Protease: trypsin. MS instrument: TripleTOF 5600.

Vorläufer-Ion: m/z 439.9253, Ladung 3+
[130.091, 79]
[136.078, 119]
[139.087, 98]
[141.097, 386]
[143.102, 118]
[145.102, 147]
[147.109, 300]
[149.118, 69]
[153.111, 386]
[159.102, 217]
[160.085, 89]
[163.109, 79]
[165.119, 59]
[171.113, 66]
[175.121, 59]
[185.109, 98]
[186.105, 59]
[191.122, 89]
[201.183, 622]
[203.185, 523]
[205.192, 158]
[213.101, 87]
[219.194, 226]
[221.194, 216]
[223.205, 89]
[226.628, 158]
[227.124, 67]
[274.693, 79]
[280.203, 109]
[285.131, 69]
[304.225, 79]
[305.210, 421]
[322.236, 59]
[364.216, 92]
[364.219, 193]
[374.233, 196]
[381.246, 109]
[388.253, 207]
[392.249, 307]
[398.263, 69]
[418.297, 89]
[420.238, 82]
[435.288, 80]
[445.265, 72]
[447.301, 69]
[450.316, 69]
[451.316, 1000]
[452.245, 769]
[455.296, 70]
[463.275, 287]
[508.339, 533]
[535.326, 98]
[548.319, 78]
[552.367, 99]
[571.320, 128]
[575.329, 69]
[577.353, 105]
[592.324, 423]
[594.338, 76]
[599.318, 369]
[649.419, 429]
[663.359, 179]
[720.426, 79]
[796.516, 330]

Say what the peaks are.
305.210: whole tag, 392.249: b1, 435.288: a2, 445.265: b2-H2O, 451.316: y1, 463.275: b2, 508.339: y2, 592.324: b3, 663.359: b4

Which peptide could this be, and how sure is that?
[iTRAQ8plex]-SAEAFGK[iTRAQ8plex] - 99%

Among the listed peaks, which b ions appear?
b1, b2, b3 and b4.

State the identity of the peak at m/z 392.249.
The ion observed at m/z 392.249 is b1. It represents the first residue (S), charge 1+.

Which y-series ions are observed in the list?
y1 and y2.

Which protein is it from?
Transcription intermediary factor 1-beta (TRIM28, Q13263), residues 401 to 407.